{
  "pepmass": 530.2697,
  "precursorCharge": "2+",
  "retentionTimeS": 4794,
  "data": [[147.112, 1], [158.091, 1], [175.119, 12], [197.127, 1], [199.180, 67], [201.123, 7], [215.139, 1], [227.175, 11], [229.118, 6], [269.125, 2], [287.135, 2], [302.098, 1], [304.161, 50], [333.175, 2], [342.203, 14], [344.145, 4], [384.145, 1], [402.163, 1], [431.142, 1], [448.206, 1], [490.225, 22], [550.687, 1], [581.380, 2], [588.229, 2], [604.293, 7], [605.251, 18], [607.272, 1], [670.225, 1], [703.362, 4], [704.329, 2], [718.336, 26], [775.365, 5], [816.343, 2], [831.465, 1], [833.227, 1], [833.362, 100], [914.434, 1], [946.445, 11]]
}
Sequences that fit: {"LIDLDADER": "very strong, 99%"}
Modified residues: none; Chemical formula: C44H74N12O18; Calculated mass: 1058.5244 Da; Backbone bonds with an ion: 7 of 8
Peak labels: {"y1-NH3+": 158.09, "y1+": 175.12, "a2+": 199.18, "int. ID-CO": 201.12, "b2+": 227.18, "int. ID": 229.12, "y2-NH3+": 287.14, "int. DAD": 302.10, "y2+": 304.16, "b3+": 342.20, "int. DLD": 344.15, "y3-NH3+": 402.16, "int. DADE": 431.14, "y4+": 490.23, "y5-NH3+": 588.23, "y5+": 605.25, "y6+": 718.34, "y7-NH3+": 816.34, "y7+": 833.36, "y8+": 946.45}

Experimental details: The sample: organism: Methanomassiliicoccus luminyensis; strain: DSM 25720; material: cells; extract: whole cell extract; time: 10 days growth. The peptides come from proteins digested with trypsin. Measured on Q Exactive (HCD).